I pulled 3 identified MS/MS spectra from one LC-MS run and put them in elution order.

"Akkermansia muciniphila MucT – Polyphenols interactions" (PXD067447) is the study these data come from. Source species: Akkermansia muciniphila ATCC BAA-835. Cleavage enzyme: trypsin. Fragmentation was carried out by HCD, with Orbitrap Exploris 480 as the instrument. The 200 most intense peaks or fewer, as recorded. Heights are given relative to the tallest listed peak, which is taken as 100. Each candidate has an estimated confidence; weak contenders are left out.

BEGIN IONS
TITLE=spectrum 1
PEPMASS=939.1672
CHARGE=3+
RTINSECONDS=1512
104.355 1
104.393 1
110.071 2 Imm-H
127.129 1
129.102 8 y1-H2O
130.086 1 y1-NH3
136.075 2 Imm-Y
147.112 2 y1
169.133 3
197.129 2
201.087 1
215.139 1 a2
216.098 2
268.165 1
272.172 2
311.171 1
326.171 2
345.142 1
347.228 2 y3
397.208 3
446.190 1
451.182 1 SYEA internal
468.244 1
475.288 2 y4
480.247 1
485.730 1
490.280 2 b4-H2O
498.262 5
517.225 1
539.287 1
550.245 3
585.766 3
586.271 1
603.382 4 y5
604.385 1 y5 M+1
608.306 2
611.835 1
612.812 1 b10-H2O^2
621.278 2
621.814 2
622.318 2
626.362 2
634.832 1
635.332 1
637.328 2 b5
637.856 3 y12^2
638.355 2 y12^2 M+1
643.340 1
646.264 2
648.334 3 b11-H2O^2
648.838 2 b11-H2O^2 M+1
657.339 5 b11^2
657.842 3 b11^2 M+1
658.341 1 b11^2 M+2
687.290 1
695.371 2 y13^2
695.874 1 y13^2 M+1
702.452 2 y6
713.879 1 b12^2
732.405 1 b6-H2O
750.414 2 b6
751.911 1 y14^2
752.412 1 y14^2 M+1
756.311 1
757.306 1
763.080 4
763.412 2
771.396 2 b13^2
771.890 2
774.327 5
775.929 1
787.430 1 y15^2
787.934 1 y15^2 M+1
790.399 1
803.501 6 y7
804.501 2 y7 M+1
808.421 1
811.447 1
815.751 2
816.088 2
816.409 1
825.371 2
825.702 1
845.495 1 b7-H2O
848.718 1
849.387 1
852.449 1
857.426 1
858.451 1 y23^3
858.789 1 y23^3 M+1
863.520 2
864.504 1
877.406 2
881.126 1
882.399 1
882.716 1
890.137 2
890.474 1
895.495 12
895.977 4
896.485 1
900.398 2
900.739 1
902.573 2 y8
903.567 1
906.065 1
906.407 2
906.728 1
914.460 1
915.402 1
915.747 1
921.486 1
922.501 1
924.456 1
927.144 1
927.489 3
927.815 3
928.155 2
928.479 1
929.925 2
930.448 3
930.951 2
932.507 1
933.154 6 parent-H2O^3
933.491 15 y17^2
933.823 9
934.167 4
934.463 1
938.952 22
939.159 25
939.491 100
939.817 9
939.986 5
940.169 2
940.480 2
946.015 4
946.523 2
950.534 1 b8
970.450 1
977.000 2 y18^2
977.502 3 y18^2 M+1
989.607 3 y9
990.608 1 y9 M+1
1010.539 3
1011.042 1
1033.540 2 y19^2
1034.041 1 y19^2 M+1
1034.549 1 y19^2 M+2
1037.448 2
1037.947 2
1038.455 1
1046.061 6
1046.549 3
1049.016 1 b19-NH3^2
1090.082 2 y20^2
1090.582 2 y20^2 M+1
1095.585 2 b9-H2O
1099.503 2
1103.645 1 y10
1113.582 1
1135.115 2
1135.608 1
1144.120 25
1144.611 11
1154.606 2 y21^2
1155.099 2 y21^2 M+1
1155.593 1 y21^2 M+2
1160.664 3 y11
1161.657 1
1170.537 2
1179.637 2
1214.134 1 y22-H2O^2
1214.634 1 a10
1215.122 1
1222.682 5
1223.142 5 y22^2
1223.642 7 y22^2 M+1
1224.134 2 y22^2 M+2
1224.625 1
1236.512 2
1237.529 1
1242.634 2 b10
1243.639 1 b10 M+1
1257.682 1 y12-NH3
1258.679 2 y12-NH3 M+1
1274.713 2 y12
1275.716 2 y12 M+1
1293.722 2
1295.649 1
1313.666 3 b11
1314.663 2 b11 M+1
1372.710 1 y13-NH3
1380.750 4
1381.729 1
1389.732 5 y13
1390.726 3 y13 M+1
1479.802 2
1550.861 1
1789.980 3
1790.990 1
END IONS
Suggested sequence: ELKHELLSYEAIDNGNSVTVKQSIK (prob. 0.99)
Bonds covered: 21 of 24

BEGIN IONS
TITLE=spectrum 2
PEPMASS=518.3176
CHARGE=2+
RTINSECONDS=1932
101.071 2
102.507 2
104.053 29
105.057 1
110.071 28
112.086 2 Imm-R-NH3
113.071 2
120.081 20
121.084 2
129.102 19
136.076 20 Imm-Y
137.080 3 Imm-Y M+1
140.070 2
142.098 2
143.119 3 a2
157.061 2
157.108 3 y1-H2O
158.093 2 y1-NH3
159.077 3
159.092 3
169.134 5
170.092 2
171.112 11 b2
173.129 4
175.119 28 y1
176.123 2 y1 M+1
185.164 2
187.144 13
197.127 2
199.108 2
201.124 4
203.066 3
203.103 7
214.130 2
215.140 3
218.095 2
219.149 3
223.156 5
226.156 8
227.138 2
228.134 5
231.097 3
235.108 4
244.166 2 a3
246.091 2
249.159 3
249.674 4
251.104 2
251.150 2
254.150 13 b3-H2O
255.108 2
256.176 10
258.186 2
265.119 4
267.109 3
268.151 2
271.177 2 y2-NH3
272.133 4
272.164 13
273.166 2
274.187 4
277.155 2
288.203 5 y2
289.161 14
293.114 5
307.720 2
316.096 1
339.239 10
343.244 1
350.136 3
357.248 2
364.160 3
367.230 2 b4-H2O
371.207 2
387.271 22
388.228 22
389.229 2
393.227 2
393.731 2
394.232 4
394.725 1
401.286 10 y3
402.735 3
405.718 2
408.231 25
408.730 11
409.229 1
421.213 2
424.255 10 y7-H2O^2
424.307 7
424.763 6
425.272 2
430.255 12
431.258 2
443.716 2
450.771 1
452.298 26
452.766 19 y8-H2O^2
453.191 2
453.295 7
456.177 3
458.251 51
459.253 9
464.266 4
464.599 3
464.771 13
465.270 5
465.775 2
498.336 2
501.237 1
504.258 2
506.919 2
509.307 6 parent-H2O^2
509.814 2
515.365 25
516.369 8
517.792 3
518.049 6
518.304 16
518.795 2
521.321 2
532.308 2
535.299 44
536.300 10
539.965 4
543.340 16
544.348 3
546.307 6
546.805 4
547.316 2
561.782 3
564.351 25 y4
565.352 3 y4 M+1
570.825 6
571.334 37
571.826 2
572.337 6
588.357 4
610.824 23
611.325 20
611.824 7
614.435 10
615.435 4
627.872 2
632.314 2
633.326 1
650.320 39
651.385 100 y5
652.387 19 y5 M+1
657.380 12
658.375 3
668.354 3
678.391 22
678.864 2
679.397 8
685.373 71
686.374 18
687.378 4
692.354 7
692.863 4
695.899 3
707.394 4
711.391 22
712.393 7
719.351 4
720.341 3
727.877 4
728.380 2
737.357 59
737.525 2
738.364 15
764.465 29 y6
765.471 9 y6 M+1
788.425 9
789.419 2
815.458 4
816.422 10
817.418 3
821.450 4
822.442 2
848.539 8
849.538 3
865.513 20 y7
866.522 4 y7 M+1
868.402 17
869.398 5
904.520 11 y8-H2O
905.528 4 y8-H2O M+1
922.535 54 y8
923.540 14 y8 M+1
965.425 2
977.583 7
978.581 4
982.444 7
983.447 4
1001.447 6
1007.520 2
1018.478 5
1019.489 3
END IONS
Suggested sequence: LGTLSYLIR (prob. 0.90)
Bonds covered: 8 of 8
Looks chimeric with: RGPFLNMSDFVNR [z=3] - b2 214.130, y2 289.161, y3 388.228, b4 458.251, y4 535.299, b5 571.334, b6 685.373, y6 737.357, b7 816.422, y7 868.402, y8 982.444, b9 1018.478

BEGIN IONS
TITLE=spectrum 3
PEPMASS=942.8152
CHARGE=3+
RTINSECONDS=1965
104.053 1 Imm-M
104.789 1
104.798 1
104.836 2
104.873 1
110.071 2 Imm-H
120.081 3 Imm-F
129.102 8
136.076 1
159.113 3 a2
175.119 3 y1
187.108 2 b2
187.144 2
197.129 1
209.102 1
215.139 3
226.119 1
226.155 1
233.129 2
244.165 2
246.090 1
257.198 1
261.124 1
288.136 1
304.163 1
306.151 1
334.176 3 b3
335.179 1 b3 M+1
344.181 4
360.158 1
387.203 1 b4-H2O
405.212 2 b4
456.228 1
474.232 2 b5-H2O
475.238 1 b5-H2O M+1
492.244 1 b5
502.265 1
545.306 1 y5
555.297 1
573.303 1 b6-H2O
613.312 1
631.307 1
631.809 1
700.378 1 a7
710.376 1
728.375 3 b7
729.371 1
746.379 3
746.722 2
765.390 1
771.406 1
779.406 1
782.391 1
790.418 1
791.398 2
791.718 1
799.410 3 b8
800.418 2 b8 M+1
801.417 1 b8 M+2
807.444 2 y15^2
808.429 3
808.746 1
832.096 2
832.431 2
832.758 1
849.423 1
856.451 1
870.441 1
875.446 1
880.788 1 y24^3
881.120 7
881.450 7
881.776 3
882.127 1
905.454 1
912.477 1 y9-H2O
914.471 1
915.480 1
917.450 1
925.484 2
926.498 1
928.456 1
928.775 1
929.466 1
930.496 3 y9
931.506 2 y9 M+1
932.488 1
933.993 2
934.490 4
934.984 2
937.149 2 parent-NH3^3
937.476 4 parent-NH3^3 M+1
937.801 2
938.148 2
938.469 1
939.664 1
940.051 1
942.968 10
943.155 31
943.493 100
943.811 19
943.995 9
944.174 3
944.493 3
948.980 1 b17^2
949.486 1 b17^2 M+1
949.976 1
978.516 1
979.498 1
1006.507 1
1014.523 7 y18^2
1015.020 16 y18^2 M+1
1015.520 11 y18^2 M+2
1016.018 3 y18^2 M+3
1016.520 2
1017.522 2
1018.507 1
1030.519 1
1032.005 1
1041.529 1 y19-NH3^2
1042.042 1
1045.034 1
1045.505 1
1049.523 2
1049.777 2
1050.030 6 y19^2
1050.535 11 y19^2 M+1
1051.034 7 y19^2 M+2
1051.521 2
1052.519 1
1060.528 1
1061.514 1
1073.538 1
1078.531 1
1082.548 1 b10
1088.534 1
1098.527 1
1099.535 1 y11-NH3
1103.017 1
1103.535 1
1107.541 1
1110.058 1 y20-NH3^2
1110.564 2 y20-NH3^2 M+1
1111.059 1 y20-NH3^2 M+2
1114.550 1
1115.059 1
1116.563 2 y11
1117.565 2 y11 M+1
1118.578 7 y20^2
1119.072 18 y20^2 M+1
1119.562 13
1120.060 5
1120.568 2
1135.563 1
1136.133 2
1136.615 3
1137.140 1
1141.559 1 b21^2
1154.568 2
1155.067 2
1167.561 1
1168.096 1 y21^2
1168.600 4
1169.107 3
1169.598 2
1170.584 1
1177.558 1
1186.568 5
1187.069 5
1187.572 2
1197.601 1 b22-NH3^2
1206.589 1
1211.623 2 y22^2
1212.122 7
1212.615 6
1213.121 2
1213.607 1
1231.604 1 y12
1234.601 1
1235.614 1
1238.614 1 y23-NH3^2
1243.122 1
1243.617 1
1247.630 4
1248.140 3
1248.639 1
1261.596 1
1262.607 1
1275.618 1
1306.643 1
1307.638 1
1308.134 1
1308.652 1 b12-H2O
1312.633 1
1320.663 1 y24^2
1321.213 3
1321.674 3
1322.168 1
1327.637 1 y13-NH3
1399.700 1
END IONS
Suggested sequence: SVFASVHAPWMLRIDADAGKEEVAAR (prob. 0.90)
Bonds covered: 14 of 25